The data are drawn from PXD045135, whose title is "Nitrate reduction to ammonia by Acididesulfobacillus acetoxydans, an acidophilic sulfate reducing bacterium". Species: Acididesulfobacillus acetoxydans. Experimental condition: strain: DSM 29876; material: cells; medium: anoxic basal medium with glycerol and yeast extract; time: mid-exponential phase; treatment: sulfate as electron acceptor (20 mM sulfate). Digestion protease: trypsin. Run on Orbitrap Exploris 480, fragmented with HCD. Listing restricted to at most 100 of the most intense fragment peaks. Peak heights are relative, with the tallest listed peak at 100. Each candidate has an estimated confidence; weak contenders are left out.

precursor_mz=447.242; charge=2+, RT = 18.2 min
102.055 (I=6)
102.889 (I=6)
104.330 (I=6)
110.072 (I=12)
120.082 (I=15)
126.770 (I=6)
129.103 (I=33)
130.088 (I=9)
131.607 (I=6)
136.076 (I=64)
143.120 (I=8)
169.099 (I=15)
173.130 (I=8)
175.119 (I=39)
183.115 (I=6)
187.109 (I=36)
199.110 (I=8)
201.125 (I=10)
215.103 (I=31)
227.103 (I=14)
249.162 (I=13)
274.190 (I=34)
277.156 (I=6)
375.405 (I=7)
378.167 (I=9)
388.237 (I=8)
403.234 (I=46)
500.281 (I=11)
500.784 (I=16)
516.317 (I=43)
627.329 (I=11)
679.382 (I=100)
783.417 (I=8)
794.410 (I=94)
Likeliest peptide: VDYIEVR [confident]
Modifications: none
Elemental formula: C40H64N10O13
Calculated mass: 892.4654 Da
From protein: Pantothenate synthetase (panC, A0A8S0W6K1)
Location: 238-244
Taxon: Acididesulfobacillus acetoxydans
Peak annotations: 175.119 is y1, 274.190 is y2, 403.234 is y3, 516.317 is y4, 679.382 is y5, 794.410 is y6, 215.103 is b2, 378.167 is b3, 187.109 is a2, 249.162 is internal-YI-CO, 277.156 is internal-YI, 102.055 is imm(E), 136.076 is imm(Y)